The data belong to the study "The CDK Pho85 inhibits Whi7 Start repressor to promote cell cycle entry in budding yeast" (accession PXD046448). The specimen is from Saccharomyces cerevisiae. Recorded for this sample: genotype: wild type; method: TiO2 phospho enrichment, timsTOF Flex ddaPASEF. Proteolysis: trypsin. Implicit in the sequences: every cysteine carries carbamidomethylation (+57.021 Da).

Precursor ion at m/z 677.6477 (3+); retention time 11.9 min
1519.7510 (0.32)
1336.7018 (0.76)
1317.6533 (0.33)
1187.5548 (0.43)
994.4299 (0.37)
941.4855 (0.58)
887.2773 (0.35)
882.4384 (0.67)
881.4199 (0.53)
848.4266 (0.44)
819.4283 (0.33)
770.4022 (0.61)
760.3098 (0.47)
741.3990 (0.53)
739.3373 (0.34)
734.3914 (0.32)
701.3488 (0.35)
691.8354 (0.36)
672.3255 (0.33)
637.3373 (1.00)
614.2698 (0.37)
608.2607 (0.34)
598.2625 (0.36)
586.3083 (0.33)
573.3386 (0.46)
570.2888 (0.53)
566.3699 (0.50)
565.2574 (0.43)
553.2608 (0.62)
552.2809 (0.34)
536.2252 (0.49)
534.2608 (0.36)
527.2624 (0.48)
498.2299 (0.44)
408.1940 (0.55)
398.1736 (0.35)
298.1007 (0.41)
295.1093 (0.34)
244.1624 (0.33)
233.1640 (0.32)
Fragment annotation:
y2 +PK 244.1624
b2 +M(ox)F 295.1093
b3 +L 408.1940
b5 +KT 637.3373
b6 +P 734.3914
b7 +N 848.4266
y5-H3PO4 570.2888
y7-H3PO4 770.4022
b5-CH4SO 573.3386
Best candidate: M(ox)FLKTPNWETVNET(ph)PK
How sure: fairly confident
Modifications: oxidation on M1 and phosphorylation on T14
Mass error: -0.4 ppm
Protein: Protein SRL3 (SRL3, P36167)
Taxon: Saccharomyces cerevisiae